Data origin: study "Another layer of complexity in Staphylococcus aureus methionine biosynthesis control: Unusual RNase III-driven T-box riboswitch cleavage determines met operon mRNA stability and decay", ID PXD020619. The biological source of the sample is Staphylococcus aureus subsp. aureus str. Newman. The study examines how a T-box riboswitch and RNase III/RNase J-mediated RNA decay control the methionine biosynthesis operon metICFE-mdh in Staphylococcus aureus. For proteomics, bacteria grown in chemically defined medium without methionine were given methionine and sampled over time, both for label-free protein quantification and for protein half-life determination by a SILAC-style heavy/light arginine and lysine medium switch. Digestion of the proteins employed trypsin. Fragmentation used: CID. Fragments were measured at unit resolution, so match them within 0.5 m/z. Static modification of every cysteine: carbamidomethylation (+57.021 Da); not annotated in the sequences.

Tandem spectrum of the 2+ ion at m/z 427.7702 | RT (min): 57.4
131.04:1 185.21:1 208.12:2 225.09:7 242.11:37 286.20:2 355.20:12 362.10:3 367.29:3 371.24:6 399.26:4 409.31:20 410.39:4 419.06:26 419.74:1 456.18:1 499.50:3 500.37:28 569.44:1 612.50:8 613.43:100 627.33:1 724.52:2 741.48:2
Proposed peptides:
  LQITLTR(+10): 99%
PTMs: a heavy SILAC label on R7 | Chemical formula: C31[13C]6H69N7[15N]4O11 | Theoretical neutral mass: 853.5261 Da | Share of listed intensity explained: 81% | Bonds covered: 6 of 6 | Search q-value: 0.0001 | From protein: Large ribosomal subunit protein uL30 (rpmD, A6QJ74) | Protein positions: 4-10 | Order not shown by the fragments: none
Fragment ions: 185.21 y1, 225.09 b2-NH3, 242.11 b2, 286.20 y2, 355.20 b3, 371.24 y6²⁺, 399.26 y3, 419.06 precursor-H2O²⁺, 500.37 y4, 569.44 b5, 613.43 y5